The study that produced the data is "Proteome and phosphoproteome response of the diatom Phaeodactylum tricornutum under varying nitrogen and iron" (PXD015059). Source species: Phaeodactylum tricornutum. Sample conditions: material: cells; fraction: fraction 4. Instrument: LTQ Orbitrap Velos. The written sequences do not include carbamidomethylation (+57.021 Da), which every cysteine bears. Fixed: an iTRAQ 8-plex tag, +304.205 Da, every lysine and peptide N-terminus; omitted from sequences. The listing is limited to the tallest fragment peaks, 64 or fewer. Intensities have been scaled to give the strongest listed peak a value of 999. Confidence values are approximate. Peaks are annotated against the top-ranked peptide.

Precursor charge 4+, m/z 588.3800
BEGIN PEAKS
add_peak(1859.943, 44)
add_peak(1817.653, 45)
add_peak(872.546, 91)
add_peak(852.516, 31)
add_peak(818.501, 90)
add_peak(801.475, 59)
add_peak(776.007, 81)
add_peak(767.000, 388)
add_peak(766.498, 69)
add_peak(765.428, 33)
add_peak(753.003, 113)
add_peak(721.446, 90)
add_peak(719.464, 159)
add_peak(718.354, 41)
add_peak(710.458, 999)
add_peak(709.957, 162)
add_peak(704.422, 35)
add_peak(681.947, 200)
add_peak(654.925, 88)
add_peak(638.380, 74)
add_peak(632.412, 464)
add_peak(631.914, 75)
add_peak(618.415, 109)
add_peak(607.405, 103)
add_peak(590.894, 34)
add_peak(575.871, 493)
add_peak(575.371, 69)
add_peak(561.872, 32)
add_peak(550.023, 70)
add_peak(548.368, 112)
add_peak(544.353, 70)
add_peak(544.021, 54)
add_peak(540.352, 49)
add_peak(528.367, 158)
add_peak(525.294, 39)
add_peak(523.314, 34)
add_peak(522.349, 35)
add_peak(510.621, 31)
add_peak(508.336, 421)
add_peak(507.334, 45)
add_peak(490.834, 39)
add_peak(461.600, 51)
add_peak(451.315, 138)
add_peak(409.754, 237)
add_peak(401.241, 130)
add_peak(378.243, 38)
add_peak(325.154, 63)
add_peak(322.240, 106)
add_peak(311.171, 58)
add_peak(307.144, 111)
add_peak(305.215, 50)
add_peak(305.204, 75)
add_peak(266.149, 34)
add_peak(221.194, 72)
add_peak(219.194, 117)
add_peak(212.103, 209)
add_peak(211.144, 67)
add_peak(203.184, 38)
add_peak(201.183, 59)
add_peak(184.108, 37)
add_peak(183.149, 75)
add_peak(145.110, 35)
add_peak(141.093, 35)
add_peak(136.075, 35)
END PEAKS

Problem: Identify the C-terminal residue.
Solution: It is lysine (K).

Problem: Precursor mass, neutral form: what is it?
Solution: Subtract 1.00728 from the m/z and multiply the result by 4: 2349.491 Da.

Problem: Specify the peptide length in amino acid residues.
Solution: Its length is 14 residues.

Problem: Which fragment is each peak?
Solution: b8++ (710.458), b5++ (575.871), b6++ (632.412), y2 (508.336), b9++ (767.000), y5++ (409.754), int PN (212.103), b7++ (681.947), y1 (451.315), y5-NH3++ (401.241), y3 (607.405), b11++ (872.546), y5 (818.501), y4 (721.446), int LP-CO (183.149), int LP (211.144), y5-NH3 (801.475), int PNV (311.171), cleaved tag (305.215), b4++ (540.352), int PN-CO (184.108), y4-NH3 (704.422)

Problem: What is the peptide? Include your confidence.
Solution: KLQTAIVGLPNVGK, 0.99